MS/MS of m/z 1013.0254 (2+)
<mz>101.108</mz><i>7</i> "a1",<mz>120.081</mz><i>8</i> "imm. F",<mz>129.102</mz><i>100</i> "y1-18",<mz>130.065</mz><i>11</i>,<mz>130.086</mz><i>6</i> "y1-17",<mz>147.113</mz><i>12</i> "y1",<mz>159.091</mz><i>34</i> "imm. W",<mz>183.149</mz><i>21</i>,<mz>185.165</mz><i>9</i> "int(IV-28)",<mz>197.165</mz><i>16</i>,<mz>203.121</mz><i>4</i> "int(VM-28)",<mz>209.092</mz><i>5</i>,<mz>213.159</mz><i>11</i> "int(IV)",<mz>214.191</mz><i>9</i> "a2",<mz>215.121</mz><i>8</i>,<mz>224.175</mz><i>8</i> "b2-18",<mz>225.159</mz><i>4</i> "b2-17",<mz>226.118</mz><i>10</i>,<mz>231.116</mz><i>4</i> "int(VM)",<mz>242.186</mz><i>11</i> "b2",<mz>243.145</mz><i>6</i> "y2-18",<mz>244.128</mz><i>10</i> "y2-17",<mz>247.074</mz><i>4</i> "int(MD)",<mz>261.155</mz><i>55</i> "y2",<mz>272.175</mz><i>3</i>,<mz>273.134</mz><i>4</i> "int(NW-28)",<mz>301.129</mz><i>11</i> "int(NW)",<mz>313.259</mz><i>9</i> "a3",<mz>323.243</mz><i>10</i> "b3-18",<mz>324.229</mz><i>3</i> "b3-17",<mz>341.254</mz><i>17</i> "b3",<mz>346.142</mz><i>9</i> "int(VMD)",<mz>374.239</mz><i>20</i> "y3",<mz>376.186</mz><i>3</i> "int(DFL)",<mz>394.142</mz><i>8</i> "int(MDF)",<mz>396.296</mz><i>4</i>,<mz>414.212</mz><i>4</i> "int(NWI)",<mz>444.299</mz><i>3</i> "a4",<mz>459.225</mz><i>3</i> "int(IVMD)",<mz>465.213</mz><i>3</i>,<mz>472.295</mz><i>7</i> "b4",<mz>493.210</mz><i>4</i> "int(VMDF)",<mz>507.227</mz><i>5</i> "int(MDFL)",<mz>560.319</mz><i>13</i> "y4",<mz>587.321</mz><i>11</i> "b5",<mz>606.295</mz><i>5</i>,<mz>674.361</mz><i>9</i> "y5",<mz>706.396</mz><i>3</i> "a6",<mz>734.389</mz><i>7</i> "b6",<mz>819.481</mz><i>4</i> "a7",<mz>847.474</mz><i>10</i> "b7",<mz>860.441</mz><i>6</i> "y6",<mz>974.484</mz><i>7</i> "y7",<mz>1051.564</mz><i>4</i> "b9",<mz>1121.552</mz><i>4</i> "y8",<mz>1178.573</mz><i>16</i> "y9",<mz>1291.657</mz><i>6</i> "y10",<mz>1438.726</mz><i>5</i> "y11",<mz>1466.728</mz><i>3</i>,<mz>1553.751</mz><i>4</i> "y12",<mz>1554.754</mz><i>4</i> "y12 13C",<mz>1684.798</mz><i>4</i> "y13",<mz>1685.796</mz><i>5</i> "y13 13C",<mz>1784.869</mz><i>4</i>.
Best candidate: KIVMDFLGFNWNWINK
Reliability: 0.99
Formula: C98H141N23O22S | Precursor error: +1.0 ppm | Share of listed intensity explained: 85% | Protein match: Hypoxia-inducible factor 1-alpha inhibitor (HIF1AN, Q9NWT6) | Residues: 157-172 | Taxon: Homo sapiens | Measured neutral mass: 2024.036 Da | Order not shown by the fragments: K1-I2

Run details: Organism(s): Homo sapiens. Sample details: strain: HEK293T; medium: DMEM with 10% fetal calf serum and 2 mM glutamine; method: Q Exactive, HCD, label-free. Proteins were subjected to digestion with trypsin. Precursors were fragmented using HCD.